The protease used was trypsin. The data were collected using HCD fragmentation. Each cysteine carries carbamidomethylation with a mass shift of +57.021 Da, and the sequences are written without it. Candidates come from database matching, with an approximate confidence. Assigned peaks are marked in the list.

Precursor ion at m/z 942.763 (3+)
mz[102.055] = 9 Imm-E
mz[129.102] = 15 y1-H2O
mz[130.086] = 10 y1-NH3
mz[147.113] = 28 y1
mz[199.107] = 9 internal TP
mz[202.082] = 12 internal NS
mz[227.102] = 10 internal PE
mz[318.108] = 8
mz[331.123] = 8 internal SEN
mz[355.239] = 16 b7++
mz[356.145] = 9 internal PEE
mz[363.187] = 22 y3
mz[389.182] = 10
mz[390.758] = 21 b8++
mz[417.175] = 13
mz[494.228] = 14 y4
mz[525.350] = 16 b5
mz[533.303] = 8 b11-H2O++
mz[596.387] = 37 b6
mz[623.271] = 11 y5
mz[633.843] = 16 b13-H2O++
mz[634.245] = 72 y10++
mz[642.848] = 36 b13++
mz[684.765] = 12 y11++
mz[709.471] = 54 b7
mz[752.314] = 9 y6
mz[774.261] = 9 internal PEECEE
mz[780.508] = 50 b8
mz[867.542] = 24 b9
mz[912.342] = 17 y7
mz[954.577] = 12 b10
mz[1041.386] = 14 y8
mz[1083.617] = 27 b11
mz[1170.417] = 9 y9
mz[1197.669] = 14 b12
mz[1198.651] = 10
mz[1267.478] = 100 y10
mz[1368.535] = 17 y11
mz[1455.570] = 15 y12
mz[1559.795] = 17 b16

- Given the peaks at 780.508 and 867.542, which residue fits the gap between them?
  Difference 87.034, in line with serine (S) (residue mass 87.032).

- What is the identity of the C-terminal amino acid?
  K, that is, lysine.

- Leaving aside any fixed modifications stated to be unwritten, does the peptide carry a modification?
  Modifications to report: none.

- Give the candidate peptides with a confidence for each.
  RLAALALASSENSSSTPEECEEMSEK 0.99

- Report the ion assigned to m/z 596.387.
  The peak at m/z 596.387 is assigned to b6, which represents the first 6 residues (RLAALA), charge 1+.

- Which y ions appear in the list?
  y1, y3, y4, y5, y6, y7, y8, y9, y10, y11 and y12.

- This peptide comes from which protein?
  Nucleolar protein 56 (NOP56, O00567), residues 453 to 478.